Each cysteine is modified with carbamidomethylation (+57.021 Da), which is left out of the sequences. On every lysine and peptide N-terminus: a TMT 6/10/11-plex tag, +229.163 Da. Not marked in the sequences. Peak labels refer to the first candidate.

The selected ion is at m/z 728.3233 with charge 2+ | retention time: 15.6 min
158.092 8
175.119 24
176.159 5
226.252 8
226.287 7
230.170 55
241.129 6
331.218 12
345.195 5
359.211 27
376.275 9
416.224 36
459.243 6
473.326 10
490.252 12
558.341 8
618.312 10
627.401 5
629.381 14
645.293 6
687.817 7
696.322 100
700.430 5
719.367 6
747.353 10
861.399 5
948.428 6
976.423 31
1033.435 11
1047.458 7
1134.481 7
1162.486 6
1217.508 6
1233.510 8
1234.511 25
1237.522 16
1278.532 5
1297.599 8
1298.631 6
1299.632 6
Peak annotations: y1 +R at 175.119, b1 +E at 359.211, b2 +M at 490.252, b3 +Q at 618.312, b4 +E at 747.353, b5 +N at 861.399, b6 +D at 976.423, b7 +A at 1047.458, b8 +S at 1134.481, y1-NH3 at 158.092, y4-CH4SO at 416.224, y6-CH4SO at 645.293, y9-CH4SO at 1033.435, a1 at 331.218, a6 at 948.428, parent-CH4SO 2+ at 696.322, whole tag at 230.170
Possible peptides: {"EMQENDASM(ox)R": "99%"}
Modifications: oxidation on M9
Error: -0.8 ppm
Explained intensity: 66%
Source protein: Cytochrome b-c1 complex subunit 1, mitochondrial (UQCRC1, P31930)
Taxon: Homo sapiens
Measured neutral mass: 1454.632 Da

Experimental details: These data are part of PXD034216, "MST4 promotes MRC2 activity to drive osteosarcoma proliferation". The sample was taken from Homo sapiens. The peptides result from digestion with trypsin. Which instrument and fragmentation? Orbitrap Fusion and HCD.